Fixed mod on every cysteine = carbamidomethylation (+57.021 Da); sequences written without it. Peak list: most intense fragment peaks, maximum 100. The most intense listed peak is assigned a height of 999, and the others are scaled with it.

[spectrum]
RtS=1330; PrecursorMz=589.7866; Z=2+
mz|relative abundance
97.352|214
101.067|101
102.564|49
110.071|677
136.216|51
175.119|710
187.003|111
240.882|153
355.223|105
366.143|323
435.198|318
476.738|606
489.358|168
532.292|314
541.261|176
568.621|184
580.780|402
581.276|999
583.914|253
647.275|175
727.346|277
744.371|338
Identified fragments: {"y1 +R": 175.119, "y4 +NSR": 532.292, "y6 +PD": 744.371, "y8^2 +HA": 476.738, "y9^2 +E": 541.261, "b4": 435.198, "b6 +PD": 647.275, "y6-NH3": 727.346, "precursor-H2O^2": 580.780, "precursor-NH3^2": 581.276, "imm. H": 110.071}
Peptide matches:
  PEHAPDNSRR (very high)
Mods: none
Formula: C47H75N19O17
Theoretical neutral mass: 1177.5588 Da
Mass error: -0.2 ppm
Explained intensity: 74%
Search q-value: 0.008
Protein: Gluconate 2-dehydrogenase gamma subunit (PP_3384, Q88HH4)
Organism: Pseudomonas putida
Observed mass: 1177.559 Da
Residues whose order the peaks leave open: H3-A4, P5-D6, N7-R9

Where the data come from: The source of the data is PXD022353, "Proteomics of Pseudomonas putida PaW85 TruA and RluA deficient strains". Sample origin: Pseudomonas putida KT2440. Experimental condition: strain: PaW85 (KT2440 isogenic); material: whole cells; genotype: rluA deletion; medium: M9 glucose + casamino acids; time: mid-log phase. The sample was digested using trypsin. Which instrument? LTQ Orbitrap XL.